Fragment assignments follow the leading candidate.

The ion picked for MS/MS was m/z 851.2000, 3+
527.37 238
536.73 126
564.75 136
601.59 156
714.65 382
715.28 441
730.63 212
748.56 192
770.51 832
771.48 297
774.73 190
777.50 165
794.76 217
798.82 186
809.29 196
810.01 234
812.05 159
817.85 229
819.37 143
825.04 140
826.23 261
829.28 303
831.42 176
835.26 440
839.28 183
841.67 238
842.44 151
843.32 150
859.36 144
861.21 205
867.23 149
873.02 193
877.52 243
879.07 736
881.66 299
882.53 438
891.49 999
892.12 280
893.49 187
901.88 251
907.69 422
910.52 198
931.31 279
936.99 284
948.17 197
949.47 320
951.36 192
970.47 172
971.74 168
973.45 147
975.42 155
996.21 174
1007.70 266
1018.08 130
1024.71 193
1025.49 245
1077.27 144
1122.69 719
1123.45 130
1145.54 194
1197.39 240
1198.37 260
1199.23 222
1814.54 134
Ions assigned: y5+ at 770.51 | y7+ at 970.47 | y15++ at 1018.08 | y17++ at 1122.69 | y18+++ at 794.76 | b14++ at 835.26 | b14-H2O++ at 826.23 | b15++ or y13++ at 891.49
Rank 1: VAHPIRPK[TMT6plex]PPSATSIPAILK[TMT6plex]
Reliability: 50%
Lower-ranked matches: something unlisted (confidence 50%)

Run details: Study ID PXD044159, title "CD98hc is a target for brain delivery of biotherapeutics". Derived from Homo sapiens. For digestion, trypsin was used. MS/MS on Orbitrap Fusion, fragmentation by CID. The fragment scans are low resolution (about ±0.5 m/z).